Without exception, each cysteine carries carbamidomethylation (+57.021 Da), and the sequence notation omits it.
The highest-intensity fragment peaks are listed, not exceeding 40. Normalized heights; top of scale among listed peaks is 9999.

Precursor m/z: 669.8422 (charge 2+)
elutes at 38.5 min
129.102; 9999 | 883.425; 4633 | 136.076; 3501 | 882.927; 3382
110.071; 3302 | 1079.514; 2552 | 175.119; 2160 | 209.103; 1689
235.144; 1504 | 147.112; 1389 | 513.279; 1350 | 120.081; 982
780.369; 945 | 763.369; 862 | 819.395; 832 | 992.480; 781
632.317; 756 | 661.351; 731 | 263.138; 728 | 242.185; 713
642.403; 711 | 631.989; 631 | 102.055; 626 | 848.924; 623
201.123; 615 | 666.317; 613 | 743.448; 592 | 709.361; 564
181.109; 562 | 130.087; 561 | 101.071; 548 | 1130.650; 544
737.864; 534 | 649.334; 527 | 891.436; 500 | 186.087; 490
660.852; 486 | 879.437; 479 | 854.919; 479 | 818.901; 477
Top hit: KTQFEVLTGCR (60%)
Precursor neutral mass: 1337.670 Da
Fragment ions:
y1 175.12
precursor-H2O++ 660.85
imm. Q 101.07
imm. E 102.06
imm. F 120.08
precursor-H2O++ iso1 661.35

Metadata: This one is from Nasonia vitripennis. The proteins were cleaved with trypsin. The mass spectrometer used for acquisition was Q Exactive HF.